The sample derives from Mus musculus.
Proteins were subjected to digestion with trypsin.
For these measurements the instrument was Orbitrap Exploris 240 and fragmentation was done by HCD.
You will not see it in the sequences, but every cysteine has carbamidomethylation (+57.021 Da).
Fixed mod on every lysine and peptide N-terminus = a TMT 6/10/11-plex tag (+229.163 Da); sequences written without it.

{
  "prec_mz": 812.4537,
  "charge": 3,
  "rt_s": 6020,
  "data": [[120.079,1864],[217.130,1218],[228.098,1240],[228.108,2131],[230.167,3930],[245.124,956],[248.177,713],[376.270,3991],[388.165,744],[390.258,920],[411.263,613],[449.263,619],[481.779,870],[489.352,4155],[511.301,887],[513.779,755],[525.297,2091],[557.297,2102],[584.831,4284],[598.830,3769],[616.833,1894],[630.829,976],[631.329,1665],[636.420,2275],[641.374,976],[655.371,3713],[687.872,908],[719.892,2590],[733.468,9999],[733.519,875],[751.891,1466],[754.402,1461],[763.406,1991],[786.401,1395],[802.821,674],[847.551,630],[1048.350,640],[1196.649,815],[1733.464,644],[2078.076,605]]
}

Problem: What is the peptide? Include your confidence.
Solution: KM[Oxidation]YESFIESLPFLK (prob. 99%)

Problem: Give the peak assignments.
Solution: imm(F) 120.08; cleaved tag 230.17; y1+ 376.27; b3++ 449.26; y2+ 489.35; b4++ 513.78; b5++ 557.30; b6++ 630.83; y3+ 636.42; y4+ 733.47; b8++ 751.89; b9-H2O++ 786.40; b6-CH4SO+ 1196.65

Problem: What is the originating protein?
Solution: cAMP-dependent protein kinase type II-beta regulatory subunit (Prkar2b, P31324), residues 263 to 276.